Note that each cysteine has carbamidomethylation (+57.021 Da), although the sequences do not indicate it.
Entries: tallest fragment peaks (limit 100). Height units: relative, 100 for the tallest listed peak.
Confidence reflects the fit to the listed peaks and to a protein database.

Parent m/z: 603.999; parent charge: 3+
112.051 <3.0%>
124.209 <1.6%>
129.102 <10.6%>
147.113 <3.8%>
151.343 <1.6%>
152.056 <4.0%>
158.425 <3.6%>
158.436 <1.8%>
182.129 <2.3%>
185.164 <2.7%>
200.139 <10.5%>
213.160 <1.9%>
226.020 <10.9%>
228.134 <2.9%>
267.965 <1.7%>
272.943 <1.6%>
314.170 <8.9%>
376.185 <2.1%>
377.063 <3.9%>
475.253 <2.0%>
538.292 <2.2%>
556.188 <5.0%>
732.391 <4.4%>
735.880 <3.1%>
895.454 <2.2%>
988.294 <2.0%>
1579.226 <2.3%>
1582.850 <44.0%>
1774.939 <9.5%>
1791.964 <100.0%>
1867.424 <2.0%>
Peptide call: QVLGTHVSQKGSLVNDK
Match probability: 90%
Modified residues: none
Theoretical neutral mass: 1808.9745 Da
Share of listed intensity explained: 32%
Cleavages seen: 6 of 16
Protein: Alanine--tRNA ligase (alaS, Q8X3W8)
Location: 576-592
Species: Escherichia coli
Order not fixed by the main ion series: Q1-V2, L3-V7, S8-K10, G11-L13, N15-D16
Interpreted peaks:
y_15: 1582.85
y_1-H2O: 129.10
a_2: 200.14
y_7: 732.39
y_1: 147.11
b_2: 228.13
y_10++: 538.29
y_3: 376.19
y_4: 475.25

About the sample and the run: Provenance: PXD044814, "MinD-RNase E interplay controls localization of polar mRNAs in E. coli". Taxonomy: Escherichia coli. Sample details: strain: chi1488 (minicell-producing); material: minicells (cell poles); extract: anti-GFP pull-down of MS2-GFP-bound RNA, on-bead tryptic digest. Digestion was done with trypsin. Measurements were performed with Q Exactive Plus as the instrument. Fragment m/z values are singly charged equivalents where a charge could be assigned, and as recorded otherwise.